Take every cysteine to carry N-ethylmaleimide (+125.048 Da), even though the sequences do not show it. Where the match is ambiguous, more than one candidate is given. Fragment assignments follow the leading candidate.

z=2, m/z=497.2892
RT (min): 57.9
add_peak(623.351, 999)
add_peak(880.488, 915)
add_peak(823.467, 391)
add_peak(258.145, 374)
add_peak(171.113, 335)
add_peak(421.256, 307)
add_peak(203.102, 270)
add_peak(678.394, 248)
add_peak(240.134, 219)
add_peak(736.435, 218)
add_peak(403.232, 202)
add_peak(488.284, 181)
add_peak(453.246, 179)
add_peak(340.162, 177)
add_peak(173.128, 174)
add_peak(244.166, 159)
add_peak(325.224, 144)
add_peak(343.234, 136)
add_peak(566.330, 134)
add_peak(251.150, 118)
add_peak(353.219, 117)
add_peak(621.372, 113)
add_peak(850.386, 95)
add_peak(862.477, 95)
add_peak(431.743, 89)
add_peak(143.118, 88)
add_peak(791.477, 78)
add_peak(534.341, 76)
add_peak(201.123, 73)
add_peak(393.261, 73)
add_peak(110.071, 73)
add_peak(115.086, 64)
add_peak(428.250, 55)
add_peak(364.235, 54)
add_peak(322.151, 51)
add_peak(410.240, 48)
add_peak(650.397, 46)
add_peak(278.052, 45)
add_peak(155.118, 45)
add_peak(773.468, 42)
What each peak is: 623.35: y6; 880.49: y9; 823.47: y8; 258.15: b3; 171.11: b2; 421.26: internal GILH; 203.10: y2; 240.13: b3-18; 736.44: y7; 403.23: y8-18^2; 488.28: precursor-18^2; 453.25: y4; 340.16: y3; 173.13: internal SL-28; 566.33: y5; 251.15: internal LH; 353.22: b4-18; 862.48: y9-18; 431.74: y9-18^2; 143.12: a2; 791.48: b8; 201.12: internal SL; 110.07: H immonium; 428.25: b5; 364.24: internal ILH; 322.15: y3-18; 410.24: b5-18; 773.47: b8-18
Shortlist:
1) IGSLGILHPS (confidence 0.99)
Modifications: none; Elemental formula: C45H76N12O13; Precursor error: -1.6 ppm; Backbone bonds with an ion: 8 of 9; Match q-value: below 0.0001; Neutral mass: 992.564 Da; Order not shown by the fragments: P9-S10

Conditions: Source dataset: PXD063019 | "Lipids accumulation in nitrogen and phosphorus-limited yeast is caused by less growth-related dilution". Species listed for the study: Yarrowia lipolytica and Rhodotorula toruloides. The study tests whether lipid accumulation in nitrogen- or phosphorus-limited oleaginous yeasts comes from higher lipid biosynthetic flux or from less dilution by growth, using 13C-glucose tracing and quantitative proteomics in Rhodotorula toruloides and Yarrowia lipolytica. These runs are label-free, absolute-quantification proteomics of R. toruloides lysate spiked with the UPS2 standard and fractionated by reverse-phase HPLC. Digestion: trypsin. Which fragmentation method? HCD.